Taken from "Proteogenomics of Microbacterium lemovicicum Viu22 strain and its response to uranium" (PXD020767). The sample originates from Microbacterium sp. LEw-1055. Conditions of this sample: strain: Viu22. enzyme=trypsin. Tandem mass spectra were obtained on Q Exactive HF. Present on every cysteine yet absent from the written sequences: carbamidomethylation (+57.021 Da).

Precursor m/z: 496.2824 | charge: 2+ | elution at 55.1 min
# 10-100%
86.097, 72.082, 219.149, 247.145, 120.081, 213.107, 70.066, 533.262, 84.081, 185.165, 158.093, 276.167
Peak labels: 276.167: y2 +TR, 533.262: y5 +GAE, 247.145: b2 +VF, 158.093: y1-NH3, 219.149: a2, 72.082: imm(V), 86.097: imm(L/I), 120.081: imm(F)
Candidates, best first:
  VFIVGAETR [highly likely]
Mods: none
Elemental formula: C45H74N12O13
Share of listed intensity explained: 82%
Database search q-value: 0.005
Precursor neutral mass: 990.550 Da
Residues whose order the peaks leave open: V1-F2, I3-V4, G5-E7, T8-R9